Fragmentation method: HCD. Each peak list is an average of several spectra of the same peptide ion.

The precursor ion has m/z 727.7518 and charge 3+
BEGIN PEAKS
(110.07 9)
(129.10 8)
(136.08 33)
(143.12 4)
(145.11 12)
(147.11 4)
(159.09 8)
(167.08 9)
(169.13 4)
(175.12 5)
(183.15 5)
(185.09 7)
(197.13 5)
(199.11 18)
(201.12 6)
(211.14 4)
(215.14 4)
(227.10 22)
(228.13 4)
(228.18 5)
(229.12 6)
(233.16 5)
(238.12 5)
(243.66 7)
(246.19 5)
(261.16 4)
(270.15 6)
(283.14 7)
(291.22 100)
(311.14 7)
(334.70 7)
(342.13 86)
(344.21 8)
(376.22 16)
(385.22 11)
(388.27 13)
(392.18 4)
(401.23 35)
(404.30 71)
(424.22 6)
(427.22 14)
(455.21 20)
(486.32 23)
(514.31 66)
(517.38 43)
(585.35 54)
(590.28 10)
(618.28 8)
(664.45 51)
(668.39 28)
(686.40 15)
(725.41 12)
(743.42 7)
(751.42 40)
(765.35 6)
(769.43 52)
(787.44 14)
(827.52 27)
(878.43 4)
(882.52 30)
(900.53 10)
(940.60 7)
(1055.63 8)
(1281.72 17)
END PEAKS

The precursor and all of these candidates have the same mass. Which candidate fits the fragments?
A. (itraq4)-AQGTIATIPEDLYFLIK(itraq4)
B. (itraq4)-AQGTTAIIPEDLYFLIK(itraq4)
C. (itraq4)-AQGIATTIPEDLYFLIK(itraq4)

C.

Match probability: 99%
Peak identities: 291.22 is y1, 342.13 is int PED, 404.30 is y2, 514.31 is b4, 585.35 is b5, 769.43 is b7-18, 664.45 is y4, 517.38 is y3, 401.23 is b3, 136.08 is imm. Y, 882.52 is b8-18, 668.39 is b6-18, 827.52 is y5, 486.32 is a4, 227.10 is int PE, 455.21 is int IPED, 199.11 is int PE-28, 1281.72 is y9, 686.40 is b6, 787.44 is b7, 145.11 is tag ion, 900.53 is b8, 1055.63 is y7, 344.21 is b2, 618.28 is int PEDLY, 311.14 is int YF, 940.60 is y6, 283.14 is int YF-28, 424.22 is int LYF, 229.12 is int DL, 765.35 is int PEDLYF, 201.12 is int DL-28, 183.15 is int IP-28, 233.16 is int FL-28, 197.13 is int TI-18, 261.16 is int FL, 211.14 is int IP, 392.18 is int DLY, 215.14 is int TI